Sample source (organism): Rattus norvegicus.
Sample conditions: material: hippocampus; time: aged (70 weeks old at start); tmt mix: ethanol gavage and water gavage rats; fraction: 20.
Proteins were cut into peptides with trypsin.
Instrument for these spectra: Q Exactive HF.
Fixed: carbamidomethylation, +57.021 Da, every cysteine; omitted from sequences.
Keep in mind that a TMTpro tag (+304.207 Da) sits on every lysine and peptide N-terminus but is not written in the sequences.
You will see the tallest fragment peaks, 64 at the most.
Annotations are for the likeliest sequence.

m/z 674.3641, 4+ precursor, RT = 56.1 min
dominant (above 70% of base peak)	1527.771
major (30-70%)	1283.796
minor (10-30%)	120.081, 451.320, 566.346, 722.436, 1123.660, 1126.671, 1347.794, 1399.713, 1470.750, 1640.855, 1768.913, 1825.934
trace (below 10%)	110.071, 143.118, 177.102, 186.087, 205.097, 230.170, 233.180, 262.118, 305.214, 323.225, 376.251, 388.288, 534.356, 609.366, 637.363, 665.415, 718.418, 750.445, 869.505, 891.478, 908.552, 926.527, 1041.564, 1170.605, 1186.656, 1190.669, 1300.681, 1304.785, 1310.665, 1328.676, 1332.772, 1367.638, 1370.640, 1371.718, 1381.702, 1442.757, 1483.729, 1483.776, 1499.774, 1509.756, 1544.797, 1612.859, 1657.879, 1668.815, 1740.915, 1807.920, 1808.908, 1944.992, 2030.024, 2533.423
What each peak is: immonium F 120.081; internal GF-CO 177.102; internal QG 186.087; internal GF 205.097; internal GFG 262.118; tag ion 305.214; y1+ 451.320; y2+ 566.346; y3+ 665.415; b3+ 718.418; y4+ 722.436; y5+ 869.505; y6+ 926.527; b6+ 1041.564; b7+ 1170.605; a9+ 1300.681; b9-H2O+ 1310.665; b9+ 1328.676; a10+ 1371.718; b10-H2O+ 1381.702; b10+ 1399.713; a11+ 1442.757; b11+ 1470.750; a12+ 1499.774; b12-H2O+ 1509.756; b12+ 1527.771; a13+ 1612.859; b13+ 1640.855; a14+ 1740.915; b14+ 1768.913; b15-H2O+ 1807.920; b15-NH3+ 1808.908; b15+ 1825.934; b17+ 2030.024
Likeliest peptide: QERPPEEGTAAGLQGFGVDK 99%
Calculated monoisotopic mass: 2693.4270 Da
Share of listed intensity explained: 74%
Backbone bonds with an ion: 14 of 19
Precursor neutral mass: 2693.427 Da
Order not shown by the fragments: Q1-R3, P4-E6, G8-T9